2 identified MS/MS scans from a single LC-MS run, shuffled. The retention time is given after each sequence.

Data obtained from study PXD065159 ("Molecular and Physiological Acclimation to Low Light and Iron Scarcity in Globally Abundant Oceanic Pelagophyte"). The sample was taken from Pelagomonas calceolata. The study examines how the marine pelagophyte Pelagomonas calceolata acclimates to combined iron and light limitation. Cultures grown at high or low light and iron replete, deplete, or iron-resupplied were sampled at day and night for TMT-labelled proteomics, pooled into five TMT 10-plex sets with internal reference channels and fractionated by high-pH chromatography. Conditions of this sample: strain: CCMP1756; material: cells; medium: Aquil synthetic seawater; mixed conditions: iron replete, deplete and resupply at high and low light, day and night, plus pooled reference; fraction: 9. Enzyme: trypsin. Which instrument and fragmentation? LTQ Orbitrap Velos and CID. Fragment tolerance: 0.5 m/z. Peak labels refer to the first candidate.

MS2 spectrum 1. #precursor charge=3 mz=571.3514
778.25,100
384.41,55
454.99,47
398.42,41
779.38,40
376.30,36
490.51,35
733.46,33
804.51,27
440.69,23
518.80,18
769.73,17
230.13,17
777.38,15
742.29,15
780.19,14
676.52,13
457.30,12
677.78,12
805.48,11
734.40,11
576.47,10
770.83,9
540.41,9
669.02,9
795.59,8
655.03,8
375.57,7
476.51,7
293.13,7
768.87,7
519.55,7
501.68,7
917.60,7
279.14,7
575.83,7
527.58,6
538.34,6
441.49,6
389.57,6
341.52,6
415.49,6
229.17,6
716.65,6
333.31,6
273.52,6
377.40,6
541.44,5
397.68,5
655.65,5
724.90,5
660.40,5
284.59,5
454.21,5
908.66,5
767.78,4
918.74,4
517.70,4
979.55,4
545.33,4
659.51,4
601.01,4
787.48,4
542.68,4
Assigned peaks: 376.30: y1+, 676.52: y3+, 733.46: y4+, 804.51: y5+, 917.60: y6+, 457.30: b2+, 229.17: b2++, 795.59: b5+, 398.42: b5++, 908.66: b6+, 454.99: b6++, 490.51: b7++, 518.80: b8++, 669.02: b10++, 545.33: y2-NH3+, 787.48: y5-NH3+, 377.40: y1+ iso1, 734.40: y4+ iso1, 805.48: y5+ iso1, 918.74: y6+ iso1
Top candidate: [TMT6plex]-ARQPIIAGNWK[TMT6plex]
Conf.: 99%
RT (min): 44.1

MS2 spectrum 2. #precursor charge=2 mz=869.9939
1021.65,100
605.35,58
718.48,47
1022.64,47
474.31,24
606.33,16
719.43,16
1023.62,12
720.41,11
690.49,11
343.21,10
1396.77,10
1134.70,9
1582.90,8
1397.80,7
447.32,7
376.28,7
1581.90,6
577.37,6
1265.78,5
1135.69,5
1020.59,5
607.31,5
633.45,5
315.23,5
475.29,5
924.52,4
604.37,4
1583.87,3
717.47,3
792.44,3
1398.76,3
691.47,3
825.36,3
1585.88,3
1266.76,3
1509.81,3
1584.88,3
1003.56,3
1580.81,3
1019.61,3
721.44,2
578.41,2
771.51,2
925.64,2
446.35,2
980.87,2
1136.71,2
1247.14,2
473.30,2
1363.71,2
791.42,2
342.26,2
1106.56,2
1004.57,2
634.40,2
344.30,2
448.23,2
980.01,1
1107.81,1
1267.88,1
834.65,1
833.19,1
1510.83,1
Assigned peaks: 376.28: y1+, 447.32: y2+, 633.45: y3+, 720.41: y4+, 924.52: y6+, 1021.65: y7+, 1134.70: y8+, 1265.78: y9+, 1396.77: y10+, 343.21: b1+, 474.31: b2+, 605.35: b3+, 718.48: b4+, 1019.61: b7+, 1363.71: b10+, 1003.56: y7-H2O+, 315.23: a1+, 446.35: a2+, 577.37: a3+, 690.49: a4+, 448.23: y2+ iso1, 475.29: b2+ iso1, 606.33: b3+ iso1, 634.40: y3+ iso1, 719.43: b4+ iso1, 721.44: y4+ iso1, 925.64: y6+ iso1, 1022.64: y7+ iso1, 1135.69: y8+ iso1, 1266.76: y9+ iso1, 1397.80: y10+ iso1
Top candidate: [TMT6plex]-IMMIPGFSWAK[TMT6plex]
Conf.: 99%
RT (min): 72.7